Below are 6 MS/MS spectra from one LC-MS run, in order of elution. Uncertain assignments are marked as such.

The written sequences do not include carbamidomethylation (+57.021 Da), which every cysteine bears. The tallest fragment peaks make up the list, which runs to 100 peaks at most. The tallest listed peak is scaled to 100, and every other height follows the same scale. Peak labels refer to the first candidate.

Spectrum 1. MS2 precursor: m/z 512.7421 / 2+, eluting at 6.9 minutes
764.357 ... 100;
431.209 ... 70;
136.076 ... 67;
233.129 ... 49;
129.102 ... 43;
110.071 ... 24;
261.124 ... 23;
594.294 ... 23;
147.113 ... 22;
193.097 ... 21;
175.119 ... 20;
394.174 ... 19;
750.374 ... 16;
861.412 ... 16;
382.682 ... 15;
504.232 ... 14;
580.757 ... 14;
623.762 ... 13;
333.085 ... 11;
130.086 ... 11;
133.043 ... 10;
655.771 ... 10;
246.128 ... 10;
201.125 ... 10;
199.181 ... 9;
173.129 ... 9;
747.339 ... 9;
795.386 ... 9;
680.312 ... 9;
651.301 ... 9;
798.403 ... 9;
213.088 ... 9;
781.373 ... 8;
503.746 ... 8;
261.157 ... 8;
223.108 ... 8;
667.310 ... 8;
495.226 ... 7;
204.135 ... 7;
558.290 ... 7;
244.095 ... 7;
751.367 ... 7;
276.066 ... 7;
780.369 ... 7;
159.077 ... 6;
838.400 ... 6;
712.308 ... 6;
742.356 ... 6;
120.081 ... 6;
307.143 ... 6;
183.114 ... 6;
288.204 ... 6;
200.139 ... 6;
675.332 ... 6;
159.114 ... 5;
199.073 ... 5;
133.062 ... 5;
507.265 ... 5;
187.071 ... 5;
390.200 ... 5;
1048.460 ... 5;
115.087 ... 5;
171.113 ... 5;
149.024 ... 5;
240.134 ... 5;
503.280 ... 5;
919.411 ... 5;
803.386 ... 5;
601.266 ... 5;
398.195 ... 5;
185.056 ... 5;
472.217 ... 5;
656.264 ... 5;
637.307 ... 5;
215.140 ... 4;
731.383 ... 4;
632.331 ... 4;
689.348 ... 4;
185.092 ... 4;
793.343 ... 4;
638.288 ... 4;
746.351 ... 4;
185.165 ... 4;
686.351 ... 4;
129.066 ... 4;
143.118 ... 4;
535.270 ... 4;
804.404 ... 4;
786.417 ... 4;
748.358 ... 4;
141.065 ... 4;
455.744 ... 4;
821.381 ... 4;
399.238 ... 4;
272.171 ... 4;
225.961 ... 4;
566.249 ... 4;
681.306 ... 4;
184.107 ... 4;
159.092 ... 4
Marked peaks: 147.113 y1 | 261.157 y2 | 390.200 y3 | 667.310 y5 | 764.357 y6 | 382.682 y6^2 | 861.412 y7 | 431.209 y7^2 | 261.124 b2 | 129.102 y1-H2O | 130.086 y1-NH3 | 746.351 y6-H2O | 747.339 y6-NH3 | 233.129 a2 | 244.095 internal NE | 472.217 internal PPYN | 601.266 internal PPYNE | 136.076 imm. Y
Possible peptides:
1. YPPYNENK (confidence 0.98)

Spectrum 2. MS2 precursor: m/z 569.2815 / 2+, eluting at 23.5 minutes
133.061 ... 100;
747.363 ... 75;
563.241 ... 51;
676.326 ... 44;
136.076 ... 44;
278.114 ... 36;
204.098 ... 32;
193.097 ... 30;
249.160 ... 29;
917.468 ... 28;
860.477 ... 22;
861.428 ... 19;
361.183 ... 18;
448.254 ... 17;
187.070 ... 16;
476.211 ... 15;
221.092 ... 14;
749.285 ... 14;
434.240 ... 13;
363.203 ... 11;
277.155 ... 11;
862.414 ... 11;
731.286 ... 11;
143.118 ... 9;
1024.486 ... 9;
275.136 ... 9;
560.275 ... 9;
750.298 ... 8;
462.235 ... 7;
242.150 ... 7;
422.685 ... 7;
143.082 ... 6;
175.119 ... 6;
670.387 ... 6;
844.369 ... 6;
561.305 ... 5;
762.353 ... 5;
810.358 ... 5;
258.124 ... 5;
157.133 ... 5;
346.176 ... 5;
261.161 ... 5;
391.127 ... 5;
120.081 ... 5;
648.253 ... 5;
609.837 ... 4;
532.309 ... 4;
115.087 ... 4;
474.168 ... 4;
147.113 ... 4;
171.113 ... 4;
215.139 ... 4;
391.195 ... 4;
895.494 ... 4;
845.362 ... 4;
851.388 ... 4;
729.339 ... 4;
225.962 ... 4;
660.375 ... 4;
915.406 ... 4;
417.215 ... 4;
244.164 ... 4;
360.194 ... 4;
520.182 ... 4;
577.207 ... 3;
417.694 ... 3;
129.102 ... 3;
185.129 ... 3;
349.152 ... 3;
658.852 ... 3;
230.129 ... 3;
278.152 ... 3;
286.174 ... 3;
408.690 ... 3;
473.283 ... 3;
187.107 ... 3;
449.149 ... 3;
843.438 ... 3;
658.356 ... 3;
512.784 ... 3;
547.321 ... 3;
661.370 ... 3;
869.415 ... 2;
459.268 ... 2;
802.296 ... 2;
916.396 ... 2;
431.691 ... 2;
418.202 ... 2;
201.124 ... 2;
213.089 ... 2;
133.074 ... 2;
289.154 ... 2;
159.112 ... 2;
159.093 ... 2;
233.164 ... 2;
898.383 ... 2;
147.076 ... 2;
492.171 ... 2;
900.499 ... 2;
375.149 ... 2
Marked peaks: nothing assigned
Possible peptides: not identified

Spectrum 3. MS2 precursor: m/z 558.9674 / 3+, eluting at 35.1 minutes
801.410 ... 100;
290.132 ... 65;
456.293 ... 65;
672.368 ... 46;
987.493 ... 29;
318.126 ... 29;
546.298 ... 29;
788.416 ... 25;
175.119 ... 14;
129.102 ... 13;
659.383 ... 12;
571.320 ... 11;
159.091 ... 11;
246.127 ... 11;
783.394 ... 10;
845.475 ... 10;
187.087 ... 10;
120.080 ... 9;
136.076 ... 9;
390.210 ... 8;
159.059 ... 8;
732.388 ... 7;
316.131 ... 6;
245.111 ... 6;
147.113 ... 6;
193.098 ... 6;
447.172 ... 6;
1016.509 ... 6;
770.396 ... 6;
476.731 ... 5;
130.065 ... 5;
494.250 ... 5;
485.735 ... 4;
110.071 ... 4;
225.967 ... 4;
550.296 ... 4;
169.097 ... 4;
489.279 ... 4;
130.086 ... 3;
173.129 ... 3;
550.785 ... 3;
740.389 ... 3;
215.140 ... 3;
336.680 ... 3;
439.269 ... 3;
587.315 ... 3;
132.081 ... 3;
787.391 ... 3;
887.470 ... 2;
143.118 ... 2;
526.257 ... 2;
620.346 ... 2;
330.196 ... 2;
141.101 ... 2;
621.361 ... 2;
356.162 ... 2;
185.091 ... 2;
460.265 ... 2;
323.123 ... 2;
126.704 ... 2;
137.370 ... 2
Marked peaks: 175.119 y1 | 390.210 y3 | 489.279 y4 | 546.298 y5 | 659.383 y6 | 330.196 y6^2 | 887.470 b8 | 1016.509 b9
Possible peptides:
1. MKDLVNSVELGVSQR (confidence 0.99)
Likely interfering peptide: MWETDPLAR (2+, m/z 559.77): 318.126 b2 | 447.172 b3 | 456.293 y4 | 571.320 y5 | 672.368 y6 | 801.410 y7 | 987.493 y8

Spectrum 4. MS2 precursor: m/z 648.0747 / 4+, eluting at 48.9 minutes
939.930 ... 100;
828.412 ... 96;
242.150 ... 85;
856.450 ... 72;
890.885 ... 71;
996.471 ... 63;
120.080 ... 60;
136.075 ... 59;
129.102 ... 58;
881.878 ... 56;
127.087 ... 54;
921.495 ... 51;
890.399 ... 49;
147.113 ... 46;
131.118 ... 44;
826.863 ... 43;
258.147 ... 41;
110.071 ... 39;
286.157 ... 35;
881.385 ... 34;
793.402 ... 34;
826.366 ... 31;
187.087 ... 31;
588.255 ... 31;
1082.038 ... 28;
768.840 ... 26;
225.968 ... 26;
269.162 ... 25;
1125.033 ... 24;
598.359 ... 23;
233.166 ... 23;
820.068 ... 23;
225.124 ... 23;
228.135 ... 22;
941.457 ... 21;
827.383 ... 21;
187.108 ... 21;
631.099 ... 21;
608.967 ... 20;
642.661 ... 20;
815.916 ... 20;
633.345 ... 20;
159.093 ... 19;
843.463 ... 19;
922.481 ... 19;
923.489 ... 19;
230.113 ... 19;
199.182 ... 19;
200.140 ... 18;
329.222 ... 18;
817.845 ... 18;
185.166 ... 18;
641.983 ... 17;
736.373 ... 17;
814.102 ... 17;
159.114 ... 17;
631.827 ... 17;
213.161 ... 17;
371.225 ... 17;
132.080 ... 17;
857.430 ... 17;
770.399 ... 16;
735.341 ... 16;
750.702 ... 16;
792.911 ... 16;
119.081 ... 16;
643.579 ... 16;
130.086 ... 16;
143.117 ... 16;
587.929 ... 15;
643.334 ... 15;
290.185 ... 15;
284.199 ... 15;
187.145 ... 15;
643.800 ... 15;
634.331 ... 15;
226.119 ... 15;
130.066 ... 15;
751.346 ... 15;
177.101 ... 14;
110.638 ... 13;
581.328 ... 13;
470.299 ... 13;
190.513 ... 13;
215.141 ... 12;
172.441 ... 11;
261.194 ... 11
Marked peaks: 147.113 y1 | 633.345 y5 | 770.399 y6 | 857.430 y7 | 643.800 y10^2 | 826.366 y13^2 | 890.399 y14^2 | 939.930 y15^2 | 996.471 y16^2 | 1125.033 y19^2 | 242.150 b2 | 598.359 b6 | 129.102 y1-H2O | 130.086 y1-NH3 | 817.845 y13-NH3^2 | 881.385 y14-H2O^2 | 881.878 y14-NH3^2 | 225.124 b2-NH3 | 581.328 b6-NH3 | 643.579 p-H2O^4 | 258.147 internal SGL | 284.199 internal GLL | 110.071 imm. H | 136.075 imm. Y | 159.093 imm. W | 826.863 y13^2 isotope
Possible peptides:
1. IQVSGLLVQDYSHEYSHWNSVK (confidence 0.99)

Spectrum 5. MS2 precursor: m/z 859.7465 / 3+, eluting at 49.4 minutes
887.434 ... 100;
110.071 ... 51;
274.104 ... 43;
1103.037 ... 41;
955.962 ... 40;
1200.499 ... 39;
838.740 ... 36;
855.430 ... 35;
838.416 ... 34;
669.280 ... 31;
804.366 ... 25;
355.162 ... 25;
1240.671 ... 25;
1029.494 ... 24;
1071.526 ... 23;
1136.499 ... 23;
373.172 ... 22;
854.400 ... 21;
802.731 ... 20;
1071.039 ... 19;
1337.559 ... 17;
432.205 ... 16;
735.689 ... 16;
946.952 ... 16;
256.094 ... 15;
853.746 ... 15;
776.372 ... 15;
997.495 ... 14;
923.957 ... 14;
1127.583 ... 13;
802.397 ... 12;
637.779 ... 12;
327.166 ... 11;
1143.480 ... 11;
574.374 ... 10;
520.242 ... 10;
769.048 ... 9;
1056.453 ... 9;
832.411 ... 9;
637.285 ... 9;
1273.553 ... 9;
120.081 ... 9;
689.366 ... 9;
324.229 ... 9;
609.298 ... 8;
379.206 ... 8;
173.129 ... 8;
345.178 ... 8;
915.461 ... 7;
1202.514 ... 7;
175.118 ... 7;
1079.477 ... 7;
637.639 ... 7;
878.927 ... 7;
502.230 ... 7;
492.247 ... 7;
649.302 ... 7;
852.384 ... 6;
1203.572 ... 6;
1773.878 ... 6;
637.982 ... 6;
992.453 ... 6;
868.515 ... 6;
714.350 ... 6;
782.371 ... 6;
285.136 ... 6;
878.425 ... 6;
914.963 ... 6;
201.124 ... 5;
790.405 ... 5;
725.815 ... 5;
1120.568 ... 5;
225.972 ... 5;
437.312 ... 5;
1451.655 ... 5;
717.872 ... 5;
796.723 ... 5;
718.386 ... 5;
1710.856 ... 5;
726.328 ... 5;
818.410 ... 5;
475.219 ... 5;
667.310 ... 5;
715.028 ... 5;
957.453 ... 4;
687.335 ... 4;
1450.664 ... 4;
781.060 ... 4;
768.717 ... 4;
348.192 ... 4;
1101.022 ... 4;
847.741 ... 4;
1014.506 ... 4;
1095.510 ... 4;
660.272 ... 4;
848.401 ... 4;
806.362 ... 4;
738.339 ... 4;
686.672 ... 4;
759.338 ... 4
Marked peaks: 175.118 y1 | 379.206 y3 | 609.298 y5 | 738.339 y6 | 852.384 y7 | 1056.453 y9 | 1143.480 y10 | 1200.499 y11 | 1337.559 y12 | 669.280 y12^2 | 1450.664 y13 | 725.815 y13^2 | 782.371 y14^2 | 1773.878 y16 | 887.434 y16^2 | 955.962 y17^2 | 1029.494 y18^2 | 1103.037 y19^2 | 768.717 y20^3 | 802.397 y21^3 | 274.104 b3 | 373.172 b4 | 520.242 b5 | 667.310 b6 | 804.366 b7 | 1014.506 b9 | 1127.583 b10 | 1240.671 b11 | 689.366 b12^2 | 717.872 b13^2 | 1079.477 y10-CH4SO | 1136.499 y11-CH4SO | 1273.553 y12-CH4SO | 637.285 y12-CH4SO^2 | 660.272 y12-H2O^2 | 855.430 y16-CH4SO^2 | 878.425 y16-H2O^2 | 878.927 y16-NH3^2 | 923.957 y17-CH4SO^2 | 946.952 y17-H2O^2 | 997.495 y18-CH4SO^2 | 256.094 b3-H2O | 355.162 b4-H2O | 502.230 b5-H2O | 649.302 b6-H2O | 345.178 a4 | 492.247 a5 | 776.372 a7 | 838.416 p-CH4SO^3 | 853.746 p-H2O^3 | 173.129 internal TV-CO | 201.124 internal TV | 285.136 internal FH | 324.229 internal PLL | 348.192 internal TVF | 432.205 internal FFH | 437.312 internal PLLI | 574.374 internal PLLIH | 110.071 imm. H | 120.081 imm. F | 769.048 y20^3 isotope | 802.731 y21^3 isotope | 1451.655 y13 isotope
Possible peptides:
1. GDTVFFHPLLIHGSGM[+15.9949]NETEGFR (confidence 0.99)

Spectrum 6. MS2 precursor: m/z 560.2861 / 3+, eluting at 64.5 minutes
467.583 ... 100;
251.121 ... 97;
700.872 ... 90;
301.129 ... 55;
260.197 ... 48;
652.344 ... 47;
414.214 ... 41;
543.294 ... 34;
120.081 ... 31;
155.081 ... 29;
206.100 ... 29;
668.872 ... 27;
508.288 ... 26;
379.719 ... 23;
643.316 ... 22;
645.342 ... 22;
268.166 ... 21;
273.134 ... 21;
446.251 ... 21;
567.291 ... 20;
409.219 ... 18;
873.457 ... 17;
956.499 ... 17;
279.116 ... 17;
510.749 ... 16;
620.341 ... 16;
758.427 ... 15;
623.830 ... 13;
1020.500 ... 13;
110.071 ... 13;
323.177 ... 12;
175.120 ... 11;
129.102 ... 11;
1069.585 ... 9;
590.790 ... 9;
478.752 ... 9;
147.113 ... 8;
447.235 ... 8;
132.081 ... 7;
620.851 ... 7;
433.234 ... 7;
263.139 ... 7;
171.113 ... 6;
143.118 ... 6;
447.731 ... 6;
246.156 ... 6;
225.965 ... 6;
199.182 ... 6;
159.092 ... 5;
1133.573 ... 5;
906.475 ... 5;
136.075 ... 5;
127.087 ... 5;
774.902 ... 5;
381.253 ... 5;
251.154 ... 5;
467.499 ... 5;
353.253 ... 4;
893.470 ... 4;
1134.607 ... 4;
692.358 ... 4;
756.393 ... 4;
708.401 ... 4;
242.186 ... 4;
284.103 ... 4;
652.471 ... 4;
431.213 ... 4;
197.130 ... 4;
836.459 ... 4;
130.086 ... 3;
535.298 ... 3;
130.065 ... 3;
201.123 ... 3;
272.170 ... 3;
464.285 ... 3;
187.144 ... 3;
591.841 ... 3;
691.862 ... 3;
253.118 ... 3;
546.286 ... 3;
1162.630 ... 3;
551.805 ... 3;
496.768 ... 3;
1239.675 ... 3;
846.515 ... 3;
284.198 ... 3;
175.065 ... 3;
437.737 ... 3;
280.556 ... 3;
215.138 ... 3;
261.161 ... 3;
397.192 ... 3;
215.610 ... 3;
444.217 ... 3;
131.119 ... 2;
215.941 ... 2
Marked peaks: 175.120 y1 | 246.156 y2 | 409.219 y3 | 508.288 y4 | 645.342 y5 | 323.177 y5^2 | 758.427 y6 | 379.719 y6^2 | 873.457 y7 | 1020.500 y8 | 510.749 y8^2 | 1133.573 y9 | 567.291 y9^2 | 623.830 y10^2 | 652.344 y11^2 | 700.872 y12^2 | 467.583 y12^3 | 279.116 b2 | 956.499 y8-CH4SO | 478.752 y8-CH4SO^2 | 1069.585 y9-CH4SO | 1239.675 y11-CH4SO | 620.341 y11-CH4SO^2 | 668.872 y12-CH4SO^2 | 691.862 y12-H2O^2 | 692.358 y12-NH3^2 | 251.121 a2 | 127.087 internal PG-CO | 143.118 internal GL-CO | 155.081 internal PG | 171.113 internal GL | 263.139 internal VY | 268.166 internal PGL | 284.198 internal GLL | 643.316 internal PGLLM[+15.9949]D | 110.071 imm. H | 120.081 imm. F | 136.075 imm. Y
Possible peptides:
1. MFPGLLM[+15.9949]DLHVYAR (confidence 0.99)

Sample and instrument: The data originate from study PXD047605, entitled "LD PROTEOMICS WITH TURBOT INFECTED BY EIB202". Organism of origin: Scophthalmus maximus. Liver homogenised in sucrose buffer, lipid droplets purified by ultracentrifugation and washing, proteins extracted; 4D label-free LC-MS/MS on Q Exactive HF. Experimental condition: material: liver lipid droplets; time: 48 hours post-injection; treatment: PBS injection (control). Digestion: trypsin. Spectra from Q Exactive HF, fragmentation method HCD.